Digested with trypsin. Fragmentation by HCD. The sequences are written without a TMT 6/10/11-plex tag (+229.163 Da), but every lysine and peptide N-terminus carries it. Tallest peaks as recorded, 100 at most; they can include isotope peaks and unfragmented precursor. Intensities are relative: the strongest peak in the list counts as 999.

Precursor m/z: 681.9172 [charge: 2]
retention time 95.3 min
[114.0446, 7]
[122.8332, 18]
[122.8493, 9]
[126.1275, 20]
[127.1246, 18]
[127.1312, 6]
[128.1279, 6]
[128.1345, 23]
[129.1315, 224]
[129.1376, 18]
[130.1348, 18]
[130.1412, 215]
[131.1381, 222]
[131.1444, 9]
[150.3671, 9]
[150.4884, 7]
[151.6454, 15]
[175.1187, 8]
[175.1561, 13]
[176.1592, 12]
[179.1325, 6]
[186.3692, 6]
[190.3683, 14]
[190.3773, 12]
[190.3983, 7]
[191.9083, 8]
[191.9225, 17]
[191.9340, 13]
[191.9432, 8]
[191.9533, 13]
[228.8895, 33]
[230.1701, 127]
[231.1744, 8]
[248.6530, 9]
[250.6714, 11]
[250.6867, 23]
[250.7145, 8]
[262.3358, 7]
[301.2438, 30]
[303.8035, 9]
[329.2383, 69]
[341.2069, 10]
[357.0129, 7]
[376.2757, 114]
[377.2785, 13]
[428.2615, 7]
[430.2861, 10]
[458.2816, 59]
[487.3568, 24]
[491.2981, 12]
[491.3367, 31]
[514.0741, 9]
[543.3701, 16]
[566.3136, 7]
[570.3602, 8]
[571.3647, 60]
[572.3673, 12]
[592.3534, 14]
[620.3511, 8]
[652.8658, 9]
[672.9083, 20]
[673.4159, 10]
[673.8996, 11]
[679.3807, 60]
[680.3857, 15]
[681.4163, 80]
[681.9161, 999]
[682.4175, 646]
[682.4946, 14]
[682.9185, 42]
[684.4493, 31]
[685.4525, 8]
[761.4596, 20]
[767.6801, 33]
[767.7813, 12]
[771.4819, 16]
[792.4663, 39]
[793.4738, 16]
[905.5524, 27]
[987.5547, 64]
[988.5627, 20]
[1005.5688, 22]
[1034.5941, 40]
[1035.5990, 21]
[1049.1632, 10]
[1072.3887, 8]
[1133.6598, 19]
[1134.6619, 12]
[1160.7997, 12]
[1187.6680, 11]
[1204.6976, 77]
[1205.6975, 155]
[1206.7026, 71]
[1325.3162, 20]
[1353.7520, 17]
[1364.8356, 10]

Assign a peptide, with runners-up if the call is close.
VEILSTDK
Confidence in the match: secure
Close rivals: n/a

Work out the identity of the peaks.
[(376.2757, "y1 +K"), (491.2981, "y2 +D"), (592.3534, "y3 +T"), (679.3807, "y4 +S"), (792.4663, "y5 +L"), (905.5524, "y6 +I"), (1034.5941, "y7 +E"), (329.2383, "b1 +V"), (458.2816, "b2 +E"), (571.3647, "b3 +I"), (684.4493, "b4 +L"), (771.4819, "b5 +S"), (987.5547, "b7 +TD"), (301.2438, "a1"), (430.2861, "a2"), (543.3701, "a3"), (672.9083, "precursor-H2O++"), (681.9161, "precursor++"), (230.1701, "intact tag"), (126.1275, "reporter"), (127.1246, "reporter"), (127.1312, "reporter"), (128.1279, "reporter"), (128.1345, "reporter"), (129.1315, "reporter"), (129.1376, "reporter"), (130.1348, "reporter"), (130.1412, "reporter"), (131.1381, "reporter"), (131.1444, "reporter"), (231.1744, "intact tag isotope"), (377.2785, "y1 isotope"), (572.3673, "b3 isotope"), (673.4159, "precursor-H2O++ isotope"), (680.3857, "y4 isotope"), (682.4175, "precursor++ isotope"), (682.9185, "precursor++ 2nd isotope"), (685.4525, "b4 isotope"), (793.4738, "y5 isotope"), (988.5627, "b7 isotope"), (1035.5990, "y7 isotope")]

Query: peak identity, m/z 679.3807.
The peak at m/z 679.3807 is the ion y4, which here means the last 4 residues (STDK), charge 1+.

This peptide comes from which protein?
Pseudouridine synthase (BWR10_06600, A0AAC9LVM4), residues 178 to 185 (not unique: other genes encoding it, 1).

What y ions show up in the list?
y1, y2, y3, y4, y5, y6 and y7.

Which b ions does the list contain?
b1, b2, b3, b4, b5 and b7.